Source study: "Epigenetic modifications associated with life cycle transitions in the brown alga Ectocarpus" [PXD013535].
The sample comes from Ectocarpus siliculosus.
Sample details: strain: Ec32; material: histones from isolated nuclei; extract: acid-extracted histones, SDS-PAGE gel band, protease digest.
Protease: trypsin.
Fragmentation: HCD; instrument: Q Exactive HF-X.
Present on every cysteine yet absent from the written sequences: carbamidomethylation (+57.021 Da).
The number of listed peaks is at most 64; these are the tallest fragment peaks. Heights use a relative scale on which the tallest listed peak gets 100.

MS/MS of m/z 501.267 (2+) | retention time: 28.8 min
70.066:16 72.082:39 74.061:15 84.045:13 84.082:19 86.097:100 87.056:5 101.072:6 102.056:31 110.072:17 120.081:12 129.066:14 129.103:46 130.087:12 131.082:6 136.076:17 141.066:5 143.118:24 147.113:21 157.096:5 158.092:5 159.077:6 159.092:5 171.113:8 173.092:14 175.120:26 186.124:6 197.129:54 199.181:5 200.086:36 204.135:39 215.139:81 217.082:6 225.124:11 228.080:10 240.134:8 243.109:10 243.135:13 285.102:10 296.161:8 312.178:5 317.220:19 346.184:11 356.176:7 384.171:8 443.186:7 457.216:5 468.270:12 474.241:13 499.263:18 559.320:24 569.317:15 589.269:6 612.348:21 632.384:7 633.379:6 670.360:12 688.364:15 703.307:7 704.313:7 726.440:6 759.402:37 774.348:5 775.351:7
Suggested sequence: EIAENQLGK
Est. probability: 99%
Could also be: -
Monoisotopic mass: 1000.5189 Da
Intensity explained: 49%
Backbone bonds with an ion: 6 of 8
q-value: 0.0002
Protein's organism: Ectocarpus siliculosus
Observed mass: 1000.519 Da
Assignments:
86.10  imm(L/I)
215.14  a2
129.10  y1-H2O
204.14  y2
759.40  y7
102.06  a1
559.32  y5
147.11  y1
84.08  imm(K-NH3)
317.22  y3
688.36  y6
84.05  imm(E-H2O)
243.14  b2
670.36  y6-H2O
130.09  y1-NH3
225.12  b2-H2O
296.16  b3-H2O
443.19  AENQ internal
186.12  y2-H2O
101.07  imm(Q)
87.06  imm(N)
Further peaks fit a co-eluting peptide: GGRVEIIANDQGNR/3 at m/z 500.26, with y1 175.12, y3 346.18, y4 474.24, b5 499.26, y5 589.27, b6 612.35, y7 774.35